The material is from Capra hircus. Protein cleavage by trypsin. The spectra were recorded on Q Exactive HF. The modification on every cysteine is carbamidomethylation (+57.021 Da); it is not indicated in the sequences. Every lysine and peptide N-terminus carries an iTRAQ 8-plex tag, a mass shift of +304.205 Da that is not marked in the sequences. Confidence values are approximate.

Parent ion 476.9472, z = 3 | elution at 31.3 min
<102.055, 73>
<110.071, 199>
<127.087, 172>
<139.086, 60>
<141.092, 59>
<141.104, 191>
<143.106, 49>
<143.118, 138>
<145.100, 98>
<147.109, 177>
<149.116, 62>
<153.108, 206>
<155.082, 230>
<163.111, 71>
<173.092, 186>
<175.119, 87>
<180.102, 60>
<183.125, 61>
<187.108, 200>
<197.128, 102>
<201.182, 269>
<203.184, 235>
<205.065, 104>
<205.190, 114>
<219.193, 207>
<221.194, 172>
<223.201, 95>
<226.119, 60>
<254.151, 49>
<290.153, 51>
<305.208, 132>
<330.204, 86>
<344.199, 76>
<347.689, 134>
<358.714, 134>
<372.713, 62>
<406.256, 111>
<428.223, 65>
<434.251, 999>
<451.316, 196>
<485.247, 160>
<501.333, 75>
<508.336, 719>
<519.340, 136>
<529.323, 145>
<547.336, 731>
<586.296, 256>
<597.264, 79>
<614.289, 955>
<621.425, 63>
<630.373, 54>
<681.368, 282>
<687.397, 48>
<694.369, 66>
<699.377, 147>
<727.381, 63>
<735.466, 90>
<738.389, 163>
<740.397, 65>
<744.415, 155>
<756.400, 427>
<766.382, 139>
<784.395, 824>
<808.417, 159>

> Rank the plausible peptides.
{"ELM(ox)GGIGK": "99%"}

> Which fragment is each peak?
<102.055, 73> immonium E
<110.071, 199> ?
<127.087, 172> ?
<139.086, 60> ?
<141.092, 59> ?
<141.104, 191> ?
<143.106, 49> ?
<143.118, 138> ?
<145.100, 98> ?
<147.109, 177> ?
<149.116, 62> ?
<153.108, 206> ?
<155.082, 230> ?
<163.111, 71> ?
<173.092, 186> ?
<175.119, 87> ?
<180.102, 60> ?
<183.125, 61> ?
<187.108, 200> ?
<197.128, 102> ?
<201.182, 269> ?
<203.184, 235> ?
<205.065, 104> ?
<205.190, 114> ?
<219.193, 207> ?
<221.194, 172> ?
<223.201, 95> ?
<226.119, 60> ?
<254.151, 49> ?
<290.153, 51> ?
<305.208, 132> whole tag
<330.204, 86> ?
<344.199, 76> ?
<347.689, 134> ?
<358.714, 134> ?
<372.713, 62> ?
<406.256, 111> a1
<428.223, 65> ?
<434.251, 999> b1
<451.316, 196> y1
<485.247, 160> ?
<501.333, 75> ?
<508.336, 719> y2
<519.340, 136> a2
<529.323, 145> b2-H2O
<547.336, 731> b2
<586.296, 256> ?
<597.264, 79> ?
<614.289, 955> ?
<621.425, 63> y3
<630.373, 54> b3-CH4SO
<681.368, 282> ?
<687.397, 48> b4-CH4SO
<694.369, 66> b3
<699.377, 147> ?
<727.381, 63> ?
<735.466, 90> y5
<738.389, 163> ?
<740.397, 65> ?
<744.415, 155> b5-CH4SO
<756.400, 427> ?
<766.382, 139> ?
<784.395, 824> ?
<808.417, 159> b5

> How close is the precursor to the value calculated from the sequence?
Theoretical m/z = 476.9495, thus error = -4.9 ppm.

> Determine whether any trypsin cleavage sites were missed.
No missed cleavages.

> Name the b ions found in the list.
b1, b2, b3 and b5.